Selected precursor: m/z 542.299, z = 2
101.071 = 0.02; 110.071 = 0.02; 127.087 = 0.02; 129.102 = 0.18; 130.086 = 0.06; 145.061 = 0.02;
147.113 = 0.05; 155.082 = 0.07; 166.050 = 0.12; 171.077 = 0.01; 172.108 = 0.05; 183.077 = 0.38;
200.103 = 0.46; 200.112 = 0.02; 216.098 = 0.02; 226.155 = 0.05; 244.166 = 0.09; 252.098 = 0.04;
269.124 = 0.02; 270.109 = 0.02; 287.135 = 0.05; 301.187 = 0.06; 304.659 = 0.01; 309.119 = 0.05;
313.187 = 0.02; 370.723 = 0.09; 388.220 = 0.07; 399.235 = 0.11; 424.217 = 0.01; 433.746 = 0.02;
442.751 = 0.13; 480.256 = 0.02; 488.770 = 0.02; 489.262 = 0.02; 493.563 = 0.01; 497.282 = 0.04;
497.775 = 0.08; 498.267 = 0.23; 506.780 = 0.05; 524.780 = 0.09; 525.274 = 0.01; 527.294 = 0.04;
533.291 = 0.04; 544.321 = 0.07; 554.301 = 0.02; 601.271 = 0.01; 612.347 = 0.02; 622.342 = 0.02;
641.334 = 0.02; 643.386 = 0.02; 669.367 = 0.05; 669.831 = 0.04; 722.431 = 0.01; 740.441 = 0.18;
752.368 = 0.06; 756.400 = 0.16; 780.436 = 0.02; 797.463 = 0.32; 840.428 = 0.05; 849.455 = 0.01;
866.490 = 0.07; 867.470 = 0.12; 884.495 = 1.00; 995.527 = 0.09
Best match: AQSGPVRSGPK (confidence 99%)
Modified residues: none
Formula: C45H78N16O15
Calculated monoisotopic mass: 1082.5833 Da
Taxon: Mus musculus
Neutral mass: 1082.583 Da
Residues whose order the peaks leave open: none
Interpreted peaks: 884.495 is y9; 200.103 is b2; 183.077 is b2-NH3; 797.463 is y8; 498.267 is y10-NH3 2+; 129.102 is y1-H2O; 740.441 is y7; 442.751 is y9 2+; 867.470 is y9-NH3; 399.235 is y8 2+; 244.166 is y2; 995.527 is y10-NH3; 370.723 is y7 2+; 497.775 is y10-H2O 2+; 866.490 is y9-H2O; 388.220 is y4; 544.321 is y5; 155.082 is int. GP; 130.086 is y1-NH3; 301.187 is y3; 226.155 is y2-H2O; 506.780 is y10 2+; 172.108 is a2; 287.135 is b3; 147.113 is y1; 840.428 is b9; 533.291 is precursor-H2O 2+; 497.282 is int. PVRSG; 527.294 is y5-NH3; 101.071 is Imm-Q; 216.098 is int. QS; 780.436 is y8-NH3; 270.109 is b3-NH3; 145.061 is int. SG; 127.087 is int. GP-CO; 643.386 is y6; 269.124 is b3-H2O; 433.746 is y9-H2O 2+; 722.431 is y7-H2O

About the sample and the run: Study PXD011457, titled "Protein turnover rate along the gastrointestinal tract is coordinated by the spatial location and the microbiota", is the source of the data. The sample is from Mus musculus. The protein sample was treated with trypsin for digestion. Precursors were fragmented using HCD.